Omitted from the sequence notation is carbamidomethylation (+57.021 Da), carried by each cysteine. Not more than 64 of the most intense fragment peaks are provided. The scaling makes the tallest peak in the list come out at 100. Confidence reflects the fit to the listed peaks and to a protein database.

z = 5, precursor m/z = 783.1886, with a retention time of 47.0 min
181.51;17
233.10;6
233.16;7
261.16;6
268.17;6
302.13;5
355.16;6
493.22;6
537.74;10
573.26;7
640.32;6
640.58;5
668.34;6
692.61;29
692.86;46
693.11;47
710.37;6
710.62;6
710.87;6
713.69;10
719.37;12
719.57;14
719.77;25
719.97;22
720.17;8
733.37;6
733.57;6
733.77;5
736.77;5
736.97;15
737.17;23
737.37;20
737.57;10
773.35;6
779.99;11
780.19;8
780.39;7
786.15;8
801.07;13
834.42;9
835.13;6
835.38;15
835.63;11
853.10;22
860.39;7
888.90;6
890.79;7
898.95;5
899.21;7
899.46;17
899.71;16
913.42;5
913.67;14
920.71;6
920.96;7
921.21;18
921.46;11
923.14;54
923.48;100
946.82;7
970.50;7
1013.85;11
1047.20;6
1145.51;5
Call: MTSPEQVTEAAPLGVYVHGLVLEGARWDREDGCLR
Confidence: highly likely, 90%
Other contenders: nothing close
Elemental formula: C169H267N49O54S2; Error: -0.7 ppm; Precursor neutral mass: 3910.907 Da; Residues the ladder does not order: M1-T2, P4-V7, T8-E9, G14-V15, Y16-V17, H18-R35
Marked peaks: 923.48: y24+++ isotope | 923.14: y24+++ | 719.77: y32^5 2nd isotope | 737.17: y33^5 2nd isotope | 719.97: y32^5 3rd isotope | 853.10: y22+++ | 737.37: y33^5 3rd isotope | 736.97: y33^5 isotope | 719.57: y32^5 isotope | 801.07: y20+++ | 719.37: y32^5 | 713.69: y18+++ | 946.82: y25+++ | 890.79: y23+++ | 970.50: y26+++ | 233.10: b2+ | 773.35: b7+ | 1047.20: y28+++ | 302.13: y5-NH3++ | 736.77: y33^5 | 1145.51: b11+

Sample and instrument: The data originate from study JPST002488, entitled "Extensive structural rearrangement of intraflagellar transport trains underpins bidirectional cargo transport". Sample species: Chlamydomonas reinhardtii. The sample: strain: CC-4422 (dhc1b-3, mt+); genotype: dhc1b-3 temperature-sensitive dynein-2 heavy chain mutant; material: cilia; treatment: 34 °C for 10 hours, in situ DSSO cross-linking; medium: Tris-acetate-phosphate (TAP); extract: DSSO cross-linked peptides, size exclusion chromatography fraction; fraction: SEC A4. Proteolytic enzyme: trypsin. Run on Orbitrap Eclipse.